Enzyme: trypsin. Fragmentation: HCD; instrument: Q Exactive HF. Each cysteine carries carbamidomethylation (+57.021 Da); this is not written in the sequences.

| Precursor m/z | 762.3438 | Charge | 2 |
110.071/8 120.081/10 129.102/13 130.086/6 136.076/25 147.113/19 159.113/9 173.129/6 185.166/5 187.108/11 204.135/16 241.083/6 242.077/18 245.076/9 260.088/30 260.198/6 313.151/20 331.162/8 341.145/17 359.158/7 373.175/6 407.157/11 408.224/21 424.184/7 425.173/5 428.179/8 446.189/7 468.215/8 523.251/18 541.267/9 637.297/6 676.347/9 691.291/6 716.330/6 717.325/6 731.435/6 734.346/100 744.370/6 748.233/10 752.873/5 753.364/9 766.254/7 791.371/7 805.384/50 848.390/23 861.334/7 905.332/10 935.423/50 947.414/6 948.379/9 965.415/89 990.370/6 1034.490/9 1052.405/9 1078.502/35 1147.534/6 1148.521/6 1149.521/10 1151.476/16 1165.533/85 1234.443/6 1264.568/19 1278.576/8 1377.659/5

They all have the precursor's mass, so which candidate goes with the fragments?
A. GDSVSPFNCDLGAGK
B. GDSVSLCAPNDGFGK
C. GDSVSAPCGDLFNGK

Answer: B, GDSVSLCAPNDGFGK.

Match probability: 0.99
Peak identities:
m/z 147.113: y1
m/z 204.135: y2
m/z 408.224: y4
m/z 523.251: y5
m/z 637.297: y6
m/z 734.346: y7
m/z 805.384: y8
m/z 965.415: y9
m/z 1078.502: y10
m/z 1165.533: y11
m/z 260.088: b3
m/z 359.158: b4
m/z 446.189: b5
m/z 129.102: y1-H2O
m/z 130.086: y1-NH3
m/z 187.108: y2-NH3
m/z 716.330: y7-H2O
m/z 717.325: y7-NH3
m/z 242.077: b3-H2O
m/z 341.145: b4-H2O
m/z 428.179: b5-H2O
m/z 541.267: b6-H2O
m/z 331.162: a4
m/z 120.081: imm(F)